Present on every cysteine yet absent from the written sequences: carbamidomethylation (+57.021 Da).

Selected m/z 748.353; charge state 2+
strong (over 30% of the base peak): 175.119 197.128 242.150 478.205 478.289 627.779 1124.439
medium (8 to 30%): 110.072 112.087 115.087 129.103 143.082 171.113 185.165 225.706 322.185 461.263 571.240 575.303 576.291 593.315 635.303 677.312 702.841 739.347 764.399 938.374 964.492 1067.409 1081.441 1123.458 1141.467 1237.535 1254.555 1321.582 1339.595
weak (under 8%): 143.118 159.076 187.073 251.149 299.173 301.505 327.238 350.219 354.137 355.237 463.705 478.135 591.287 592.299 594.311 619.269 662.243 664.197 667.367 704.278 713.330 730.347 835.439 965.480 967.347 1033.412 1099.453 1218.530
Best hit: AAVIGESCDDFRR, probability 99%
Calculated mass: 1494.6885 Da
Matched intensity: 66%
Bond coverage: 7 of 12
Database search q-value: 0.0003
Interpreted peaks:
112.087 immonium R-NH3
115.087 a2
143.082 b2
143.118 internal-AV-CO
159.076 internal-GE-CO
171.113 internal-AV
175.119 y1
187.073 internal-GE
242.150 b3
327.238 a4
355.237 b4
461.263 y3-NH3
478.205 y7^2
478.289 y3
571.240 y9^2
575.303 y4-H2O
576.291 y4-NH3
593.315 y4
619.269 y10-NH3^2
627.779 y10^2
677.312 y11^2
739.347 parent-H2O^2
938.374 y7-NH3
1123.458 y9-H2O
1124.439 y9-NH3
1141.467 y9
1237.535 y10-NH3
1254.555 y10
1321.582 b12

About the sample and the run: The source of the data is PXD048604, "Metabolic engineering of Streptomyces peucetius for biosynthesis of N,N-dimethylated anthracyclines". This sample is of Streptomyces peucetius subsp. caesius origin. The proteins had been digested by trypsin. Instrument: Q Exactive HF; fragmentation: HCD.